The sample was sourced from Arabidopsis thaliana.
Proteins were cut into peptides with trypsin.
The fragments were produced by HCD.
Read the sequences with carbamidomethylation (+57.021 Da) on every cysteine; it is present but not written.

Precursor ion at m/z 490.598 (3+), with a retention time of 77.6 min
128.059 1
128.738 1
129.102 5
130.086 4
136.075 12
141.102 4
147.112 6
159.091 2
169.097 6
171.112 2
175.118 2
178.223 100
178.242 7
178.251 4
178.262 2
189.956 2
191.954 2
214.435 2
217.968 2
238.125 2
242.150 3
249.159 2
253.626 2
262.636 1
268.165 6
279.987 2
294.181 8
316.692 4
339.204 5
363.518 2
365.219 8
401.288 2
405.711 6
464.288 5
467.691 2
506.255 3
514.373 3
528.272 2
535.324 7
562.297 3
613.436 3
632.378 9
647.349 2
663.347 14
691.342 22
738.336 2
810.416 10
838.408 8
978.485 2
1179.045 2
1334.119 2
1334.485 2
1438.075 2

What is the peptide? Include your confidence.
1. YLREEFPAVAFK 99%

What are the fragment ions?
* 147.11 = y_1
* 294.18 = y_2
* 365.22 = y_3
* 464.29 = y_4
* 535.32 = y_5
* 268.17 = y_5 2+
* 632.38 = y_6
* 316.69 = y_6 2+
* 562.30 = b_4
* 691.34 = b_5
* 838.41 = b_6
* 129.10 = y_1-H2O
* 130.09 = y_1-NH3
* 249.16 = a_2
* 663.35 = a_5
* 810.42 = a_6
* 242.15 = internal-AVA
* 339.20 = internal-PAVA
* 136.08 = imm Y

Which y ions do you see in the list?
y1, y2, y3, y4, y5 and y6.

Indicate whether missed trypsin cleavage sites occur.
1, namely after R3.

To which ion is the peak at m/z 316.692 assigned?
What appears at m/z 316.692 is y_6 2+, namely the last 6 residues (PAVAFK), charge 2+.

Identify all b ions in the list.
b4, b5 and b6.